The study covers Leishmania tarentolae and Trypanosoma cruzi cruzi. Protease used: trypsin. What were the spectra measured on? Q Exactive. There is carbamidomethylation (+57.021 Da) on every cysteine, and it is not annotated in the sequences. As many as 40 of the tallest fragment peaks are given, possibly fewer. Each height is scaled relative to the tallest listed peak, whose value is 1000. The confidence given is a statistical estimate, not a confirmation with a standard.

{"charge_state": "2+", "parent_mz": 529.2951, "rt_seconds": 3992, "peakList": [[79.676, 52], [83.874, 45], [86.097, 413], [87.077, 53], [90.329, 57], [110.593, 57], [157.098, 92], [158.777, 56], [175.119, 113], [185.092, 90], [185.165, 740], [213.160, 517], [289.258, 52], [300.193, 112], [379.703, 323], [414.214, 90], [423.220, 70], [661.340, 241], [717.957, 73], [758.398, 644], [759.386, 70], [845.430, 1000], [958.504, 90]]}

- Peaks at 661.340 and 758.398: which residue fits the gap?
  The gap amounts to 97.058; the matching residue is proline (P) at residue mass 97.053.

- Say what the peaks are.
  {"845.430": "y7", "185.165": "a2", "758.398": "y6", "213.160": "b2", "86.097": "Imm-L/I", "379.703": "y6++", "661.340": "y5", "175.119": "y1", "300.193": "b3", "157.098": "internal-SP-CO", "185.092": "internal-SP", "414.214": "y7-H2O++", "423.220": "y7++"}

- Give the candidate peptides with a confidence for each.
  VLSPMQVQR
How sure: confident, 99%
Not ruled out: none found